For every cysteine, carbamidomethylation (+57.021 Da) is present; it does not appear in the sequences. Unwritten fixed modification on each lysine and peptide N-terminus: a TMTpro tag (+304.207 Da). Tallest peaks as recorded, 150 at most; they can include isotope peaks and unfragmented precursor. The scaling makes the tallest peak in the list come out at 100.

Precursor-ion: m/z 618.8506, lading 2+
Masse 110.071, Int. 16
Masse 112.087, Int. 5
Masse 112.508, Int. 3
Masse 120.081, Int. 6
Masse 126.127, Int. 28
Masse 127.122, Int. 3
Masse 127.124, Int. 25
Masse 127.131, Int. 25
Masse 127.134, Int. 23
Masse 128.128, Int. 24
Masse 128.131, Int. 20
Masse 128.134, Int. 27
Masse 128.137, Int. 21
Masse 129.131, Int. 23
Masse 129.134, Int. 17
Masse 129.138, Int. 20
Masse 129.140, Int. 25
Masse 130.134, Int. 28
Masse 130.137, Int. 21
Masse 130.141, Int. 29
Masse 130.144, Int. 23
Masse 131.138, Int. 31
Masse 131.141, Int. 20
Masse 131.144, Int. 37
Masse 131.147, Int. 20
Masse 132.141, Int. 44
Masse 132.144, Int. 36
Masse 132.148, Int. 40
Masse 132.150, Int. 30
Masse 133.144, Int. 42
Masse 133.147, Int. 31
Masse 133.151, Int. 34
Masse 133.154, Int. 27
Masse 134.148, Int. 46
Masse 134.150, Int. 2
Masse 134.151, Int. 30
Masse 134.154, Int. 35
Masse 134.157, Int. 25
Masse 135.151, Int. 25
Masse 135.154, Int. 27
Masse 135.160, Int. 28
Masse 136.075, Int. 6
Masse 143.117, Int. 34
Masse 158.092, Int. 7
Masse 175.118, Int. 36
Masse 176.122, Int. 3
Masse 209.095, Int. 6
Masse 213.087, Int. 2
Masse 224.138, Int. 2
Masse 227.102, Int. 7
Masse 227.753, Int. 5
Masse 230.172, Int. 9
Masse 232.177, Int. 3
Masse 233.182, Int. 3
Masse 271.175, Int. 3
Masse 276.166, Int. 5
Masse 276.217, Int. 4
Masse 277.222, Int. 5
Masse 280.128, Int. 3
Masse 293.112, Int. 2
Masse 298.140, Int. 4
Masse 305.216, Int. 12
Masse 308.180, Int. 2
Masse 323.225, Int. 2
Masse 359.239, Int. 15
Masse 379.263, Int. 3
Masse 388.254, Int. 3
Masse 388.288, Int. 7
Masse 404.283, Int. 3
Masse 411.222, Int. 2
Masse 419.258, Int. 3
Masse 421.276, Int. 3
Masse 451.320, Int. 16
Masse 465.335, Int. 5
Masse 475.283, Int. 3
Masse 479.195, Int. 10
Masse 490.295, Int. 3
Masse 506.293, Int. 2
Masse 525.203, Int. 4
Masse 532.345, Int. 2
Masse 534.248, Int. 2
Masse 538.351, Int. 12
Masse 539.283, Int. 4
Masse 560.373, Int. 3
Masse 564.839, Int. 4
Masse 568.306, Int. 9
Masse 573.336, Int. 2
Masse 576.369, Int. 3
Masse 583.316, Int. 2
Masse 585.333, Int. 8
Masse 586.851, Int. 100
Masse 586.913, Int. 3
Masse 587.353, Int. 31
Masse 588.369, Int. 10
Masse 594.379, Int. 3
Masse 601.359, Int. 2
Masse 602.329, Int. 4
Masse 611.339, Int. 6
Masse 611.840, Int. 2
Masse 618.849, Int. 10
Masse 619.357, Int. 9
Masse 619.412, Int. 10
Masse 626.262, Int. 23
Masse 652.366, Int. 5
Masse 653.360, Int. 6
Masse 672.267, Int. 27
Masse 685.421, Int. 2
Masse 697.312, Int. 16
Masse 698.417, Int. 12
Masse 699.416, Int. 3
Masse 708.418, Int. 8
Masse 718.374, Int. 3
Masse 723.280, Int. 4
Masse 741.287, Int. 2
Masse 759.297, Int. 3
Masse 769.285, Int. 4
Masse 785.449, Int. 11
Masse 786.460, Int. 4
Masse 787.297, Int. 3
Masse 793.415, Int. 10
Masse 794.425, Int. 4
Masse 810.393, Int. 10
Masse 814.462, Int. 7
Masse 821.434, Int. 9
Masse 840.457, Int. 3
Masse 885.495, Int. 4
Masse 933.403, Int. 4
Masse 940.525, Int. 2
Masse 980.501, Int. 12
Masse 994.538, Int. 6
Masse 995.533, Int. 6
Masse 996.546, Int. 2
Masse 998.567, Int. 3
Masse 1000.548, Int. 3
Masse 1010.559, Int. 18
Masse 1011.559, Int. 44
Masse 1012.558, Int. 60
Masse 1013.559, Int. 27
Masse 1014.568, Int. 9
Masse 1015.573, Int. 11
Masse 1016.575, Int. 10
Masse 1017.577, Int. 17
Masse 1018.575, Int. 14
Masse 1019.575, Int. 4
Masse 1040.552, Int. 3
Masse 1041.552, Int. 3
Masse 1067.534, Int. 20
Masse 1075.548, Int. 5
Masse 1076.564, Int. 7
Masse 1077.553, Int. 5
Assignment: M(+15.99)SIPEALR (90%)
Precursor error: -0.2 ppm | Matched intensity: 65% | Cleavages seen: 5 of 7 | Protein match: Epiplakin (EPPK1, P58107) | Location: 1585-1592 | Protein's organism: Homo sapiens | Measured neutral mass: 1235.687 Da
Matched peaks: 112.087 -> imm R-NH3, 126.127 -> tag reporter, 127.122 -> tag reporter, 127.124 -> tag reporter, 127.131 -> tag reporter, 127.134 -> tag reporter, 128.128 -> tag reporter, 128.131 -> tag reporter, 128.134 -> tag reporter, 128.137 -> tag reporter, 129.131 -> tag reporter, 129.134 -> tag reporter, 129.138 -> tag reporter, 129.140 -> tag reporter, 130.134 -> tag reporter, 130.137 -> tag reporter, 130.141 -> tag reporter, 130.144 -> tag reporter, 131.138 -> tag reporter, 131.141 -> tag reporter, 131.144 -> tag reporter, 131.147 -> tag reporter, 132.141 -> tag reporter, 132.144 -> tag reporter, 132.148 -> tag reporter, 132.150 -> tag reporter, 133.144 -> tag reporter, 133.147 -> tag reporter, 133.151 -> tag reporter, 133.154 -> tag reporter, 134.148 -> tag reporter, 134.150 -> tag reporter, 134.151 -> tag reporter, 134.154 -> tag reporter, 134.157 -> tag reporter, 135.151 -> tag reporter, 135.154 -> tag reporter, 135.160 -> tag reporter, 158.092 -> y1-NH3, 175.118 -> y1, 176.122 -> y1 M+1, 271.175 -> y2-NH3, 305.216 -> cleaved tag, 359.239 -> y3, 475.283 -> b2-CH4SO, 539.283 -> b2, 568.306 -> y5-NH3, 585.333 -> y5, 586.851 -> p-CH4SO^2, 587.353 -> p-CH4SO^2 M+1, 588.369 -> b3-CH4SO, 618.849 -> p^2, 652.366 -> b3, 685.421 -> b4-CH4SO, 698.417 -> y6, 699.416 -> y6 M+1, 785.449 -> y7, 814.462 -> b5-CH4SO, 885.495 -> b6-CH4SO

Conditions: Taxonomy: Homo sapiens. The study extends TMTpro isobaric tagging to a 35-plex set by adding deuterium-containing reporter variants, normalising non-deuterated and deuterated channels as separate sub-plexes joined by a bridge channel. The approach was applied to compare protein expression between human cell lines and to a cysteine chemoproteomics experiment for compounds binding Pin1 cysteine-113. Recorded for this sample: material: cells. The peptides result from digestion with trypsin. Fragmentation method: HCD.